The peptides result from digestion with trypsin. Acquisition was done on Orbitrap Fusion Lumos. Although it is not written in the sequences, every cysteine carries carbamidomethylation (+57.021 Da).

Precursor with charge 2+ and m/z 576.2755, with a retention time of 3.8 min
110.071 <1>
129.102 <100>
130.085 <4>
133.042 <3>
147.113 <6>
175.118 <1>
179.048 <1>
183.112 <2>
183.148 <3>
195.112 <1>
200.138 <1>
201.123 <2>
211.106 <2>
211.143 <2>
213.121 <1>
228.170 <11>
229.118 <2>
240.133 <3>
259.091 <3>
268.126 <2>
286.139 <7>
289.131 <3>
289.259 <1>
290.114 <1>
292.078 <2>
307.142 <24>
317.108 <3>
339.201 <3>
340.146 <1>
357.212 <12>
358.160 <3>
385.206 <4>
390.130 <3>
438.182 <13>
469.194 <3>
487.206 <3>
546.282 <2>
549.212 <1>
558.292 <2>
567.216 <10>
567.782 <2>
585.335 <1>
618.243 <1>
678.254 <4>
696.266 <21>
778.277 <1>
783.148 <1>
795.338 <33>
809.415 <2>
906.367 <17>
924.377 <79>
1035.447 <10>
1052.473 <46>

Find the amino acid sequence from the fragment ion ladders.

The precursor, m/z 576.2755 with charge state 2+, has neutral mass 1150.536 Da.

From the C-terminus, the y series, with water plus one proton (19.018) as its origin:
y1 147.113: +128.095 = K
y2 307.142: +160.029 = C(+57.02)
y3 438.182: +131.040 = M
y5 696.266: +258.084 = perhaps E + E
y6 795.338: +99.072 = V
y7 924.377: +129.039 = E
y8 1052.473: +128.096 = K
From the last y ion up to MH+: 99.07 = V

b ions in order from the N-terminus, measured from a proton (1.007):
b2 228.170: +227.163 = possibly K + V
b3 357.212: +129.042 = E

That gives VKEV[gap 258.084]MCK; these steps do not settle the rest.

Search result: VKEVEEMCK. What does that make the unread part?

The gap of 258.084 is EE, calculated 258.085.
The peptide's calculated mass is 1150.536 Da.

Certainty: 0.99
Marked peaks:
129.102: y1-H2O
130.085: y1-NH3
133.042: imm(C(cam))
147.113: y1
201.123: int(EV-CO)
211.106: int(EV-H2O)
211.143: b2-NH3
228.170: b2
229.118: int(EV)
259.091: int(EE)
289.131: y2-H2O
290.114: y2-NH3
292.078: int(MC)
307.142: y2
339.201: b3-H2O
357.212: b3
358.160: int(EVE)
390.130: int(EEM)
438.182: y3
549.212: y4-H2O
678.254: y5-H2O
696.266: y5
795.338: y6
906.367: y7-H2O
924.377: y7
1035.447: y8-NH3
1052.473: y8